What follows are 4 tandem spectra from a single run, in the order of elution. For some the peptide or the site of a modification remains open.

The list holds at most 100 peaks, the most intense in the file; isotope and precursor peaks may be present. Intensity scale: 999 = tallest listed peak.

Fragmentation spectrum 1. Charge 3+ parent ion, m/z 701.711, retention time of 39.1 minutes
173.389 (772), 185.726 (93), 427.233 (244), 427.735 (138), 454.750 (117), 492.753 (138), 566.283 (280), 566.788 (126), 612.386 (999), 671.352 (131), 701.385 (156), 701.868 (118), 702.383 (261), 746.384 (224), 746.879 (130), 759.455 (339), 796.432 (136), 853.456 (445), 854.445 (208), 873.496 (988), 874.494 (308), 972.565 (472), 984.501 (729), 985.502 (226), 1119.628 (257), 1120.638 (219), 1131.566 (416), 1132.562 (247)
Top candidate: LRPETAQGMFVNFPLVQR [90%]
Species: Ferrimicrobium acidiphilum | Residues the ladder does not order: L1-Q7, P14-R18
Fragment matches:
y5 612.386
y6 759.455
y7 873.496
y8 972.565
y9 1119.628
b7 796.432
b8 853.456
b8++ 427.233
b9 984.501
b9++ 492.753
b10 1131.566
b10++ 566.283
b13++ 746.384
b8++ M+1 427.735
b10++ M+1 566.788
b13++ M+1 746.879
y7 M+1 874.494
b9 M+1 985.502
y9 M+1 1120.638
b10 M+1 1132.562

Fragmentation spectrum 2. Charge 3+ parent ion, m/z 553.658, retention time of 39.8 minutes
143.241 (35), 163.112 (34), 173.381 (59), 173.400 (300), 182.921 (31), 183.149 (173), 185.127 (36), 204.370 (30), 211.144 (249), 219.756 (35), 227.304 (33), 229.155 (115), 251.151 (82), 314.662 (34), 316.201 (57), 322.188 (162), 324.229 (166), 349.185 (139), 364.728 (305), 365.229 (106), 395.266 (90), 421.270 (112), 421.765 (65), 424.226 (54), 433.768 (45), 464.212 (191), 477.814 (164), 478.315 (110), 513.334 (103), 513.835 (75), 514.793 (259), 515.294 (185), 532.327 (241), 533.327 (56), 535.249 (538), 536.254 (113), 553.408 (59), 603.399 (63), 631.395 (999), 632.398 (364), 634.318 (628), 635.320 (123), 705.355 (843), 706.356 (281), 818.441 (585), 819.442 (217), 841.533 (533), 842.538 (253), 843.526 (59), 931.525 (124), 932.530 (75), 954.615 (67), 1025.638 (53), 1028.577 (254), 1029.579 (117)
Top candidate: HLAPLVPLIAVAN[+0.9840]SSR [99%]
Species: Ferrimicrobium acidiphilum | Residues the ladder does not order: H1-L2, P4-L5, S14-R16
Fragment matches:
y3 349.185
y4 464.212
y5 535.249
y6 634.318
y7 705.355
y8 818.441
y9 931.525
y10 1028.577
y10++ 514.793
b2 251.151
b3 322.188
b5 532.327
b6 631.395
b6++ 316.201
b7++ 364.728
b8 841.533
b8++ 421.270
b9 954.615
b9++ 477.814
b10++ 513.334
a6 603.399
internal PL-CO 183.149
internal LA 185.127
internal PL 211.144
internal PLI 324.229
internal LAPL 395.266
b7++ M+1 365.229
b9++ M+1 478.315
b10++ M+1 513.835
y10++ M+1 515.294
b5 M+1 533.327
y5 M+1 536.254
b6 M+1 632.398
y6 M+1 635.320
y7 M+1 706.356
y8 M+1 819.442
b8 M+1 842.538
y9 M+1 932.530
y10 M+1 1029.579

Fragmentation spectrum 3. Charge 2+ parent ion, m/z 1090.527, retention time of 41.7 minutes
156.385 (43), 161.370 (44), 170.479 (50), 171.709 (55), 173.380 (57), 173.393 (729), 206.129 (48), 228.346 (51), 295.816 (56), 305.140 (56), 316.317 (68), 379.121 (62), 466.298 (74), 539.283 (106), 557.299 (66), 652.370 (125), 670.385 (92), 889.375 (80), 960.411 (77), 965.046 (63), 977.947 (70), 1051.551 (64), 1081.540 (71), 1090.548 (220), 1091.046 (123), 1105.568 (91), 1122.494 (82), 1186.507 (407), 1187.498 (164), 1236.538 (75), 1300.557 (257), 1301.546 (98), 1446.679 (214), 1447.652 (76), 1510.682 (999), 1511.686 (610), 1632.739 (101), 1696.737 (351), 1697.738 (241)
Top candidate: IIGTVGEPINPEAWM[+15.9949]W[+31.9898]YR [20%] or IIGTVGEPINPEAW[+31.9898]M[+15.9949]WYR [15%] or none of these [65%]
Fragment matches for the leading candidate:
y5 889.375
y6 960.411
y8 1186.507
y9 1300.557
y11 1510.682
y13 1696.737
b7 670.385
b5-H2O 466.298
b7-H2O 652.370
precursor-H2O++ 1081.540
y11 M+1 1511.686
y13 M+1 1697.738

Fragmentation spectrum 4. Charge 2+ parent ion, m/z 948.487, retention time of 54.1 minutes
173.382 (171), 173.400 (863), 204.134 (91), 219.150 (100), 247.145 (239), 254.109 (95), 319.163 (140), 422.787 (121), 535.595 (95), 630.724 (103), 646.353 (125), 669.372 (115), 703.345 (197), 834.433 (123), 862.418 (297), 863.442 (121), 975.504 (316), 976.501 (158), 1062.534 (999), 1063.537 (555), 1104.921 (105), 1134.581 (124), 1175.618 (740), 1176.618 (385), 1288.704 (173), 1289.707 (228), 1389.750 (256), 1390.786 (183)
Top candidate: VFMETLLSLTDN[+0.9840]LVDGK [95%]
Species: Ferrimicrobium acidiphilum | Residues the ladder does not order: V1-F2, M3-E4, T10-V14, G16-K17
Fragment matches:
y2 204.134
y3 319.163
y8 862.418
y9 975.504
y10 1062.534
y11 1175.618
y12 1288.704
y13 1389.750
b2 247.145
b6-H2O 703.345
a2 219.150
y9 M+1 976.501
y10 M+1 1063.537
y11 M+1 1176.618
y12 M+1 1289.707

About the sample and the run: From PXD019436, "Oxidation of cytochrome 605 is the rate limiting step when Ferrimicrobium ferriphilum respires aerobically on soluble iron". The biological material was derived from Ferrimicrobium acidiphilum DSM 19497. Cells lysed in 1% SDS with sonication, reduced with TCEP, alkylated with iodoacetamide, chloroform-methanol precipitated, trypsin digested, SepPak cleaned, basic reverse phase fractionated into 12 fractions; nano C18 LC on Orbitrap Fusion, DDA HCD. Experimental condition: run type: fraction series; strain: DSM 19497; material: cells; fraction: basic reverse phase fraction 04. Proteins were subjected to digestion with trypsin. The fragmentation method was HCD, and the measurements were made on Orbitrap Fusion.